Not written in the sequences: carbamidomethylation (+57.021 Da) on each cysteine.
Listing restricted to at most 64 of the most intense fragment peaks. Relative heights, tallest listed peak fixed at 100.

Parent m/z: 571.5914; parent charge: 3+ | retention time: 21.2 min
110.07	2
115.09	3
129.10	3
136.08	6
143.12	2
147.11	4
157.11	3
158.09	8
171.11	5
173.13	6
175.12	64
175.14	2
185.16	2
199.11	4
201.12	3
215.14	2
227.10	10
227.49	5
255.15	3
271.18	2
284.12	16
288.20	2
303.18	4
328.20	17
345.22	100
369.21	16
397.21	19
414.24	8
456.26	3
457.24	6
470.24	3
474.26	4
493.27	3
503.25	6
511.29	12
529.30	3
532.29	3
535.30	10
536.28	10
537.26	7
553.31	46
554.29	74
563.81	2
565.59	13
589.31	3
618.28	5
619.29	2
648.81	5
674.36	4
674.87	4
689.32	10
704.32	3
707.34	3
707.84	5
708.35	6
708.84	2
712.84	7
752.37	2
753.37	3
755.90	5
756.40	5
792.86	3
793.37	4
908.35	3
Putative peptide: no peptide assigned
Observed mass: 1711.752 Da

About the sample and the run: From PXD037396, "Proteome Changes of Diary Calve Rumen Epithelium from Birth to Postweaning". The specimen is from Bos taurus. Recorded for this sample: strain: Holstein; material: rumen epithelium. Peptides were produced with trypsin as the protease. Spectra from Q Exactive HF, fragmentation method HCD.